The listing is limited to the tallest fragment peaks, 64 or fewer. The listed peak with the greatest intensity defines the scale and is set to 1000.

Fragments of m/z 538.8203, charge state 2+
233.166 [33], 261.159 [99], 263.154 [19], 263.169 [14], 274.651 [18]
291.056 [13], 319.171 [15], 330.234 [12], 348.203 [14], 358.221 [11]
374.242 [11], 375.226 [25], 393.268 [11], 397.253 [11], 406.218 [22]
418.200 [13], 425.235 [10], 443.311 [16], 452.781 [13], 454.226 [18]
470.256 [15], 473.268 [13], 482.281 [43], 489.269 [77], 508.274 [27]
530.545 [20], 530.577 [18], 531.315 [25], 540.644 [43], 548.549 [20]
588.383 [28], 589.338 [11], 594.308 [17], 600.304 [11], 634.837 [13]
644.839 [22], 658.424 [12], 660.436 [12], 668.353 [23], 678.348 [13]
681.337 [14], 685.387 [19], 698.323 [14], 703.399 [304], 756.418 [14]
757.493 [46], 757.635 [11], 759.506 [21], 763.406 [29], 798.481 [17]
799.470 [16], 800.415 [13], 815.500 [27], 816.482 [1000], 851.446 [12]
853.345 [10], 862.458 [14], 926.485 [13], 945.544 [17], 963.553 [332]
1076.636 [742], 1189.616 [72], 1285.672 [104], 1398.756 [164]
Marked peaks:
375.226	y3 +LDK
489.269	y4 +N
703.399	y5 +K[hydroxyisobutyryl]
816.482	y6 +I
963.553	y7 +F
482.281	y7++
261.159	b2 +IF
374.242	b3 +I
588.383	b4 +K[hydroxyisobutyryl]
815.500	b6 +NL
799.470	y6-NH3
945.544	y7-H2O
473.268	y7-H2O++
685.387	b5-NH3
798.481	b6-NH3
233.166	a2
1076.636	parent
589.338	internal-FIK[hydroxyisobutyryl]N
Putative IDs:
  IFIK[hydroxyisobutyryl]NLDK (90%)
Modified residues: hydroxyisobutyrylation on K4 | Monoisotopic mass: 1075.6277 Da | Error: -1.6 ppm | Intensity explained: 72% | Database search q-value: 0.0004 | Measured neutral mass: 1075.626 Da | Specificity: one end was not made by the enzyme

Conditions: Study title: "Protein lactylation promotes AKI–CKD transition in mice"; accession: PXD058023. The specimen is from Mus musculus. Sample conditions: material: kidney. Protease: trypsin. Run on timsTOF Pro. These are deconvoluted peaks, so an ion of higher charge, the precursor included, can appear at its 1+ m/z.